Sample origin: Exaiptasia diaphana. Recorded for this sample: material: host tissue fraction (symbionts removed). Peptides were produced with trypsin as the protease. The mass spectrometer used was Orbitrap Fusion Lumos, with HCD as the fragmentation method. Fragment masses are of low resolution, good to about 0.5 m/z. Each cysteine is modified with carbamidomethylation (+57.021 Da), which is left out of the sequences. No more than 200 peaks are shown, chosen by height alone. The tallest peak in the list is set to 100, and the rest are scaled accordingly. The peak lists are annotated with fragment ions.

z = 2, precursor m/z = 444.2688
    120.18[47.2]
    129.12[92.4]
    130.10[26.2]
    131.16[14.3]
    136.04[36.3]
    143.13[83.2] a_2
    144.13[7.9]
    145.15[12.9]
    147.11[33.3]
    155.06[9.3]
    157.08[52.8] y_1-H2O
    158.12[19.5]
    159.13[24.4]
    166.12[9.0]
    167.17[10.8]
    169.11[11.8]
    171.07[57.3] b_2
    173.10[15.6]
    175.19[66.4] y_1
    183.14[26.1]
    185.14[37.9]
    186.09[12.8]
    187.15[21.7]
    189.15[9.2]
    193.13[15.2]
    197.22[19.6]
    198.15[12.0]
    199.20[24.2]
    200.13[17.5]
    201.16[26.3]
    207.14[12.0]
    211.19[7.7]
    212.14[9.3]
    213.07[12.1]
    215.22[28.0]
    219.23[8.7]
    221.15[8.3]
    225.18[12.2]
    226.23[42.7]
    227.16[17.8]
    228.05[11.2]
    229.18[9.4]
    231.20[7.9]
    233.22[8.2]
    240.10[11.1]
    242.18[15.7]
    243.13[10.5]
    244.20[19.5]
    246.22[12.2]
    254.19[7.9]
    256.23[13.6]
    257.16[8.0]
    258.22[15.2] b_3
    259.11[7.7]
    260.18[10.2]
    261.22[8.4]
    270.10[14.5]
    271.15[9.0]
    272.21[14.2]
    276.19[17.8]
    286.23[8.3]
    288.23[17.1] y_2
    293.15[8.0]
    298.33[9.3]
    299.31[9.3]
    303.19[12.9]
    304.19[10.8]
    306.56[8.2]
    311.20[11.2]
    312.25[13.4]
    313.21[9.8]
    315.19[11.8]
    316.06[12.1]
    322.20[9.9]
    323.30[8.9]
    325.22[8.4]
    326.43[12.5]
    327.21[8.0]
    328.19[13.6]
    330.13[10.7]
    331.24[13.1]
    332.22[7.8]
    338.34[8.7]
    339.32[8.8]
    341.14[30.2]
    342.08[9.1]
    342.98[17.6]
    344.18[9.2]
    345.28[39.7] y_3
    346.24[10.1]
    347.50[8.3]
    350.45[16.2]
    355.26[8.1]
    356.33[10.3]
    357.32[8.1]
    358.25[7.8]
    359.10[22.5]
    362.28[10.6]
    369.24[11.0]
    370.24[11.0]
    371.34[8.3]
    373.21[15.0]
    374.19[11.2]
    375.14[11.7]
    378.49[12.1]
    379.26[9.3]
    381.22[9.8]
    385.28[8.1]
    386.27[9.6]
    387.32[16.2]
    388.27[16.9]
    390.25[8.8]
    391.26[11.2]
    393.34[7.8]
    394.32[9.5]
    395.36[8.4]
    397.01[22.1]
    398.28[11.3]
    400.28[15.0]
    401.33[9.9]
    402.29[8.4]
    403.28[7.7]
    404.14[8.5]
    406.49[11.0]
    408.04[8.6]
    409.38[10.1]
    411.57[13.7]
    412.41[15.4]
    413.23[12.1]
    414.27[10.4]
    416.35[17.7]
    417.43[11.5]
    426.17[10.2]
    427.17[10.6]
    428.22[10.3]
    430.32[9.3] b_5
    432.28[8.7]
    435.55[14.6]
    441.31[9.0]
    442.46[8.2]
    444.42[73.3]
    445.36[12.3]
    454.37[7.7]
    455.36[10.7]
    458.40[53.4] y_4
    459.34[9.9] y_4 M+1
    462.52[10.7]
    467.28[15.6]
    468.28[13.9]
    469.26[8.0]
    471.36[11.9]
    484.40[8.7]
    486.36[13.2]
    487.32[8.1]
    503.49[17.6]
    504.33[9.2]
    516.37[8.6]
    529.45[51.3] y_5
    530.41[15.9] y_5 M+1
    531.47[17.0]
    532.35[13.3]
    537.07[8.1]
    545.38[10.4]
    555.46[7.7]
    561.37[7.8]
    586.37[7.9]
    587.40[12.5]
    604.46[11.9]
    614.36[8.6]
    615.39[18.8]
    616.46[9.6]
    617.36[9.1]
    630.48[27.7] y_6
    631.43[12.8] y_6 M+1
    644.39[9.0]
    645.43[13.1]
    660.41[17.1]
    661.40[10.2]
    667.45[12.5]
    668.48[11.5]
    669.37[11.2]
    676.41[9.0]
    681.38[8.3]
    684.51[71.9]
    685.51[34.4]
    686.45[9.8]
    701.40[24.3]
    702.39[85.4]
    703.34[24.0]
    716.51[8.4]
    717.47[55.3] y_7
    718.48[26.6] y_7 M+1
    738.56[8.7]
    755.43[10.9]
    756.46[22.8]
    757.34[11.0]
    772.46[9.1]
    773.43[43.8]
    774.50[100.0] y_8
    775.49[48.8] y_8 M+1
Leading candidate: LGSTAIGIR
Est. probability: 99%
Mods: none | Theoretical neutral mass: 886.5236 Da | Matched intensity: 22% | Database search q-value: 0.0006 | Species: Exaiptasia diaphana